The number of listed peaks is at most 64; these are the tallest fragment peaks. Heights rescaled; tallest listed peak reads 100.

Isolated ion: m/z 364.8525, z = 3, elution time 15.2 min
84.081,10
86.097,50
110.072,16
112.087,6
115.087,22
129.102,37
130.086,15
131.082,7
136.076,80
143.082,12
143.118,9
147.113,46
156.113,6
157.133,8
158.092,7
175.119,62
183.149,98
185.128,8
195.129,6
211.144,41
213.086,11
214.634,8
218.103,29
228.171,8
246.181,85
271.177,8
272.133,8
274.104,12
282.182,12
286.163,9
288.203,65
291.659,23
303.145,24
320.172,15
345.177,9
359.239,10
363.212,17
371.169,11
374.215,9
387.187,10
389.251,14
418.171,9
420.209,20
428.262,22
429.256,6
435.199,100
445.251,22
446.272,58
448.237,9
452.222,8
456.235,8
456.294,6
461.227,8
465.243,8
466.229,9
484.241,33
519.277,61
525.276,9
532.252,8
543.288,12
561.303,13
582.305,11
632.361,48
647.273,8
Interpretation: YRDPDGTIR
Estimated probability: 99%
Molecular formula: C46H73N15O16
Theoretical neutral mass: 1091.5360 Da
Precursor error: -0.3 ppm
Matched intensity: 46%
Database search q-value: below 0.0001
Organism: Frankia alni
Measured neutral mass: 1091.536 Da
Residues the ladder does not order: none
Ion assignments:
* 435.199 = b3
* 136.076 = imm. Y
* 288.203 = y2
* 175.119 = y1
* 446.272 = y4
* 86.097 = imm. L/I
* 218.103 = b3++
* 303.145 = b2-NH3
* 428.262 = y4-H2O
* 320.172 = b2
* 389.251 = y3
* 561.303 = y5
* 543.288 = y5-H2O
* 274.104 = internal DGT
* 213.086 = internal DP
* 387.187 = internal DGTI
* 418.171 = b3-NH3
* 647.273 = b5
* 532.252 = b4
* 465.243 = y8++
* 456.235 = y8-H2O++
* 271.177 = y2-NH3
* 272.133 = internal RD
* 214.634 = y4-H2O++
* 158.092 = y1-NH3
* 112.087 = imm. R-NH3
* 195.129 = y3++
Another precursor seems to contribute: PLASDVK/2 at m/z 365.21, with y1 147.113, b2 211.144, y2 246.181, b3 282.182, b5 484.241, y5 519.277, y6 632.361

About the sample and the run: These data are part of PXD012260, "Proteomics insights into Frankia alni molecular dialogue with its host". The specimen is from Frankia alni ACN14a. Recorded for this sample: strain: ACN14a. The protease used was trypsin. MS/MS acquired on Q Exactive.